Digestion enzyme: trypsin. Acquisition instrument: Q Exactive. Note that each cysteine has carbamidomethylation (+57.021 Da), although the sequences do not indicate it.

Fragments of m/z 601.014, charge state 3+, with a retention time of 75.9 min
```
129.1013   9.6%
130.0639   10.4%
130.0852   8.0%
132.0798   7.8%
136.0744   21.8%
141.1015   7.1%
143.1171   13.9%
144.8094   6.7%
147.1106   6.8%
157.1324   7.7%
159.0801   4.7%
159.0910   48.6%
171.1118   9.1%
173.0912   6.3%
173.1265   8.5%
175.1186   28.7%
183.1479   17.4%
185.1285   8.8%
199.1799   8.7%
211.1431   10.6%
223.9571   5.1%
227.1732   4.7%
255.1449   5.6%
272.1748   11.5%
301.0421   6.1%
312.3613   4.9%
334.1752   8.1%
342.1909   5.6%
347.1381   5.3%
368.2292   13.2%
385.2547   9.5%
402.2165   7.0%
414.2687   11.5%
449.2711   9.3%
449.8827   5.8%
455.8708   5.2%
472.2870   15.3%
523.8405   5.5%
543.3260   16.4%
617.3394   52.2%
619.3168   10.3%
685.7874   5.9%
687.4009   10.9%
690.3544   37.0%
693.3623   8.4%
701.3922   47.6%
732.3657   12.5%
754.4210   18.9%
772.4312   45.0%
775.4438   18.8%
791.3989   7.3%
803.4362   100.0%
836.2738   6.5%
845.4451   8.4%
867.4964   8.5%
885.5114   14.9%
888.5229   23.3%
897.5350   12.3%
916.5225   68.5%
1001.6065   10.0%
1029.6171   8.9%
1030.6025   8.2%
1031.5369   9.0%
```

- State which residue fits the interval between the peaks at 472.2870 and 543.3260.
  gap=71.0390; residue=alanine (A); residue mass=71.0371

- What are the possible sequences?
  RLEYGALLLATGASPIR
Assignment confidence: 0.99

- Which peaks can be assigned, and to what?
  175.12 -> y1, 385.25 -> y3, 472.29 -> y4, 543.33 -> y5, 701.39 -> y7, 772.43 -> y8, 885.51 -> y9, 619.32 -> b5, 690.35 -> b6, 803.44 -> b7, 916.52 -> b8, 1029.62 -> b9, 368.23 -> y3-NH3, 342.19 -> y7-H2O 2+, 754.42 -> y8-H2O, 867.50 -> y9-H2O, 775.44 -> a7, 888.52 -> a8, 1001.61 -> a9, 157.13 -> int(AL-CO), 173.09 -> int(AT), 183.15 -> int(PI-CO), 185.13 -> int(AL), 199.18 -> int(LL-CO), 211.14 -> int(PI), 227.17 -> int(LL), 136.07 -> imm. Y